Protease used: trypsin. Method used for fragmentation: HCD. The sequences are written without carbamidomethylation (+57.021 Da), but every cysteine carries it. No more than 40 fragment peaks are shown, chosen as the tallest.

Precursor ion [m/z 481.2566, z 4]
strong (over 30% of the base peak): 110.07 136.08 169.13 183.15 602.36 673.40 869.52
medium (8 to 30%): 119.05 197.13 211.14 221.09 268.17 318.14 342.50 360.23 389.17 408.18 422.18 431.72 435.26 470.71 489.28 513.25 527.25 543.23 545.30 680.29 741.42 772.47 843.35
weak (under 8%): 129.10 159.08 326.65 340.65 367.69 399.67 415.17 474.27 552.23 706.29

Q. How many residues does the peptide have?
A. 17 residues in total.

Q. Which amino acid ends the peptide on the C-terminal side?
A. Lysine, K.

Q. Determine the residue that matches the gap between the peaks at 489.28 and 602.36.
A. The residue matching the gap of 113.08 is leucine or isoleucine (L/I), residue mass 113.08.

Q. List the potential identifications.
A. YGAHNYHPLPVALERGK
P(correct): 99%

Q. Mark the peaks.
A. 360.23 y3+ | 489.28 y4+ | 602.36 y5+ | 673.40 y6+ | 772.47 y7+ | 869.52 y8+ | 435.26 y8++ | 221.09 b2+ | 543.23 b5+ | 706.29 b6+ | 843.35 b7+ | 422.18 b7++ | 470.71 b8++ | 527.25 b9++ | 129.10 y1-H2O+ | 169.13 internal-PV-CO | 183.15 internal-PL-CO | 197.13 internal-PV | 211.14 internal-PL | 268.17 internal-PVA | 415.17 internal-HNY | 552.23 internal-HNYH | 110.07 Imm-H | 136.08 Imm-Y